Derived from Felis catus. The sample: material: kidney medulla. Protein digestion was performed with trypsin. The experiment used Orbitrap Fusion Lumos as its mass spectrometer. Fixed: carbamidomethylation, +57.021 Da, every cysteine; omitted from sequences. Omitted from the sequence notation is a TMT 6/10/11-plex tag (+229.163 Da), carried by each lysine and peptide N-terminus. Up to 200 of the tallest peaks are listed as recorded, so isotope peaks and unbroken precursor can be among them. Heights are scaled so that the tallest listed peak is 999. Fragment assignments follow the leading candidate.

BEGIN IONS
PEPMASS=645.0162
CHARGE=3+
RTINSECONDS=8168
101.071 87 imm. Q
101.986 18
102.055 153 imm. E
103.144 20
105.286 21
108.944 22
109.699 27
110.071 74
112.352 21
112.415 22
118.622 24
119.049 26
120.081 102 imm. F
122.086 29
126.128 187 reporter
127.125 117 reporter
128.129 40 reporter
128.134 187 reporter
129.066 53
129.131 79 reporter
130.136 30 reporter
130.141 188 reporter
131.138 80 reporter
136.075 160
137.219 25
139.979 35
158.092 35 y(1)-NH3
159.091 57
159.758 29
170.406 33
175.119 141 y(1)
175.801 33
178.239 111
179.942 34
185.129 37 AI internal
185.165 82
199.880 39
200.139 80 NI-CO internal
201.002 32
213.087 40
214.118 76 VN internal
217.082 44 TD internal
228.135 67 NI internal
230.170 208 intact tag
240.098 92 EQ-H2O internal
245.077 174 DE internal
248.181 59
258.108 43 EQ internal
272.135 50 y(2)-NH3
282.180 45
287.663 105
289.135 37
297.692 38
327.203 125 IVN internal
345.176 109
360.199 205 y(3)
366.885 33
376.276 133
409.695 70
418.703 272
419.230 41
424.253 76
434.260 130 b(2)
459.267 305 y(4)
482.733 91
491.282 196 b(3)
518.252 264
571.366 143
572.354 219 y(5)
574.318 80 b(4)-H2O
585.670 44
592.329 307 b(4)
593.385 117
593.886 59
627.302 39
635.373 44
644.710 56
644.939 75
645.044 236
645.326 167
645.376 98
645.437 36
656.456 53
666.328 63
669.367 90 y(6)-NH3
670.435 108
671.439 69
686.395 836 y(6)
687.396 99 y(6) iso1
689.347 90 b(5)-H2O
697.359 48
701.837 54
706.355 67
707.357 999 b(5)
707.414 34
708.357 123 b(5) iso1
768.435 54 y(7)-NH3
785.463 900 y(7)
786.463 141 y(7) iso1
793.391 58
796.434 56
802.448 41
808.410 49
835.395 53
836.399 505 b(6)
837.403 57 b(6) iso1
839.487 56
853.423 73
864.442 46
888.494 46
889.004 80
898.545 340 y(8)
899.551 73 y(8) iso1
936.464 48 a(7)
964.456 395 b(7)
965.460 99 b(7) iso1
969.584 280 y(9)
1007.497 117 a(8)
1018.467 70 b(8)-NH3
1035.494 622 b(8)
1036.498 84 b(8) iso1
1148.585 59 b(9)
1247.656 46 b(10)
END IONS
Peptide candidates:
- GFGTDEQAIVNIVANR | almost certain
Modifications: only the fixed ones | Formula: C81[13C]4H138N23[15N]O27 | Theoretical neutral mass: 1932.0268 Da | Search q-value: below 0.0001 | Protein: Annexin (PPP3CB, A0ABI7ZKJ9) | Measured neutral mass: 1932.027 Da | Residues whose order the peaks leave open: G1-F2, A14-N15